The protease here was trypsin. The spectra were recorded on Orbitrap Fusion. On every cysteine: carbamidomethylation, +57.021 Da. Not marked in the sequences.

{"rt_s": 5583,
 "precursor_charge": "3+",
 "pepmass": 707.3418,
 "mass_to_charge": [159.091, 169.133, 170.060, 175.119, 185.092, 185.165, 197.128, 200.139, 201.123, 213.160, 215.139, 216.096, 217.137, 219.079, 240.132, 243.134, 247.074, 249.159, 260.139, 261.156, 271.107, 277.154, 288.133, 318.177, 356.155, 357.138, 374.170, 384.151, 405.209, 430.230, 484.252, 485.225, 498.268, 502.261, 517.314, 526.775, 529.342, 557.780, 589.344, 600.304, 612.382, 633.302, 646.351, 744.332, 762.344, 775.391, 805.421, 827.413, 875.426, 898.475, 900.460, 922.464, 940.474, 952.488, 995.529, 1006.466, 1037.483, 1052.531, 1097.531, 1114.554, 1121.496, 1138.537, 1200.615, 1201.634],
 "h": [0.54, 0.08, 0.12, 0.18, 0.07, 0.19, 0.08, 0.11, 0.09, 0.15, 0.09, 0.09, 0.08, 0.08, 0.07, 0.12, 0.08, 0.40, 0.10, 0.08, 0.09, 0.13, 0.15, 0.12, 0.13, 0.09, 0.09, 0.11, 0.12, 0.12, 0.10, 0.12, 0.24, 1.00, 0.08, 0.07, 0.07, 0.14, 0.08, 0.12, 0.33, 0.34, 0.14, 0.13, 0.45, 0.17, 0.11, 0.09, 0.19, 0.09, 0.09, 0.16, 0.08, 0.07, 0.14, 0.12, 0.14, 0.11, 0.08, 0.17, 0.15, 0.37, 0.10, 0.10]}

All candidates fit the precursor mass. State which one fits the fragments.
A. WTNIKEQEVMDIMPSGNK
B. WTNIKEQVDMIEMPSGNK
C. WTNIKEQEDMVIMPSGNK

Answer B: WTNIKEQVDMIEMPSGNK. Matched b and y ions per candidate: 7 for A, 13 for B and 7 for C.

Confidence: high
Annotated peaks: 159.091 immonium W, 185.092 int PS, 215.139 int IE-CO, 216.096 int TN, 219.079 int DM-CO, 243.134 int IE, 247.074 int DM, 260.139 a2, 261.156 y2, 288.133 b2, 318.177 y3, 356.155 int PSGN, 405.209 y4, 484.252 y5-H2O, 502.261 y5, 557.780 b9++, 633.302 y6, 744.332 y7-H2O, 762.344 y7, 875.426 y8, 900.460 b7, 1006.466 y9, 1097.531 b9-NH3, 1114.554 b9, 1121.496 y10
Further peaks fit a co-eluting peptide: LYTDFEEATGIR (2+), giving 175.119 y1, 277.154 b2, 646.351 y6, 775.391 y7, 922.464 y8, 1037.483 y9, 1138.537 y10